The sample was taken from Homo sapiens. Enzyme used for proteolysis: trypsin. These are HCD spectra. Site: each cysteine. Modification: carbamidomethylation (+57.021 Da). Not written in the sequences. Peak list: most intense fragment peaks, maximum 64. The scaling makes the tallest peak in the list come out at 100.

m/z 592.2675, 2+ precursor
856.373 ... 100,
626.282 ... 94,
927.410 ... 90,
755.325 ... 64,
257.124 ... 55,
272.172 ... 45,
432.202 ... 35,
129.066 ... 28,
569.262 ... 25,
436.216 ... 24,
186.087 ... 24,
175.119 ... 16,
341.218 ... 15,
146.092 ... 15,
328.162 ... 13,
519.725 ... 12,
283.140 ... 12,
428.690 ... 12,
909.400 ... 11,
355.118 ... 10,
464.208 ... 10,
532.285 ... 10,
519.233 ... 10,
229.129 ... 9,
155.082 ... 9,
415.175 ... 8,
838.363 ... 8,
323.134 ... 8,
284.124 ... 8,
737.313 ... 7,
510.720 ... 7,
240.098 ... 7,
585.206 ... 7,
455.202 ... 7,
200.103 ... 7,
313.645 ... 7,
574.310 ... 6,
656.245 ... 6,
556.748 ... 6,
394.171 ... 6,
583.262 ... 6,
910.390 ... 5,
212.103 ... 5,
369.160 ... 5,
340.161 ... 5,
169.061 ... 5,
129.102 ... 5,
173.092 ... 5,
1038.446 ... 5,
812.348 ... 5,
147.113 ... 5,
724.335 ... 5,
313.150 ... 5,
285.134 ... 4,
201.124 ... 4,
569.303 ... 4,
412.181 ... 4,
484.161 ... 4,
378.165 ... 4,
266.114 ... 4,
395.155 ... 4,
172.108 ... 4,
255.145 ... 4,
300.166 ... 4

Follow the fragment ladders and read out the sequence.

A neutral mass of 1182.520 Da follows from the precursor at m/z 592.2675 with charge 2+.

y ladder from the C-terminus, baseline water + proton = 19.018:
y1 175.119: +156.101 = R
y2 272.172: +97.053 = P
y3 432.202: +160.030 = C(+57.02)
y4 569.262: +137.060 = H
y5 626.282: +57.020 = G
y6 755.325: +129.043 = E
y7 856.373: +101.048 = T
y8 927.410: +71.037 = A
Subtract the last y ion from the whole peptide (MH+): 256.12 = a gap consistent with Q + Q

b ladder, starting at 1.007 for a proton, read from the N-terminus:
b? 129.066: +128.059 = a gap that fits Q, or A + G (order open)
b? 257.124: +128.058 = Q
b? 328.162: +71.038 = A

Putting the steps together: <gap 128.059>QATEGHCPR. This is not a full sequence.

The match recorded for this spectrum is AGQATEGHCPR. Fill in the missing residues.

128.059 = AG (calculated 128.059)
Calculated mass 1182.520 Da; observed 1182.520 Da.

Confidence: 0.99
Annotated peaks:
  175.119 y1
  272.172 y2
  432.202 y3
  569.262 y4
  626.282 y5
  313.645 y5(2+)
  755.325 y6
  378.165 y6(2+)
  856.373 y7
  428.690 y7(2+)
  927.410 y8
  464.208 y8(2+)
  556.748 y10(2+)
  129.066 b2
  257.124 b3
  328.162 b4
  255.145 y2-NH3
  415.175 y3-NH3
  737.313 y6-H2O
  369.160 y6-H2O(2+)
  838.363 y7-H2O
  909.400 y8-H2O
  910.390 y8-NH3
  455.202 y8-H2O(2+)
  1038.446 y9-NH3
  519.233 y9-H2O(2+)
  519.725 y9-NH3(2+)
  240.098 b3-NH3
  412.181 b5-NH3
  229.129 a3
  300.166 a4
  583.262 parent-H2O(2+)
  155.082 internal AT-H2O
  172.108 internal QA-CO
  173.092 internal AT
  186.087 internal GQ
  200.103 internal QA
  355.118 internal GHC
  484.161 internal EGHC